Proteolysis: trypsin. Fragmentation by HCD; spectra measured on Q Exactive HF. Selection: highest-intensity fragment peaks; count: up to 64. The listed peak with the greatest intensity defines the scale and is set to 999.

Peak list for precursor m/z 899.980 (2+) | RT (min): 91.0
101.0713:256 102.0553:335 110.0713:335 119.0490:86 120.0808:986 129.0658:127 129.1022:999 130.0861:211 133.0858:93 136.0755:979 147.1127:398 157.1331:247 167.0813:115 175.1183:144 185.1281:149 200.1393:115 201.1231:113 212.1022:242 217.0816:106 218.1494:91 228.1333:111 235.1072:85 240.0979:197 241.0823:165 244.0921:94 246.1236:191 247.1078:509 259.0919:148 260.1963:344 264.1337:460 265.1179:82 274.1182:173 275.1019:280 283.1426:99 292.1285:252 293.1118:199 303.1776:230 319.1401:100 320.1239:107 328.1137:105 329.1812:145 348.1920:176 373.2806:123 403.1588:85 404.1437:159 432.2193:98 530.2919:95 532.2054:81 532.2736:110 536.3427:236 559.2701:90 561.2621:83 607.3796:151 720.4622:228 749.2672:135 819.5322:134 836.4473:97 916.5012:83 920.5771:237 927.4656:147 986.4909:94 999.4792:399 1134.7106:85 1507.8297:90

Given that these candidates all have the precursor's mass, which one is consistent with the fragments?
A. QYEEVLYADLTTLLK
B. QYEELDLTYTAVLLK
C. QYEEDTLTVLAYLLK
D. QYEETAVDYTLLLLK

C

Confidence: very high, 99%
Ions assigned:
101.07,a1
102.06,imm. E
129.10,y1-H2O
130.09,y1-NH3
136.08,imm. Y
147.11,y1
260.20,y2
264.13,a2
274.12,b2-H2O
275.10,b2-NH3
292.13,b2
348.19,int(LAY)
373.28,y3
403.16,b3-H2O
404.14,b3-NH3
532.21,b4-H2O
536.34,y4
607.38,y5
720.46,y6
749.27,b6-NH3
819.53,y7
920.58,y8
1134.71,y10
1507.83,y13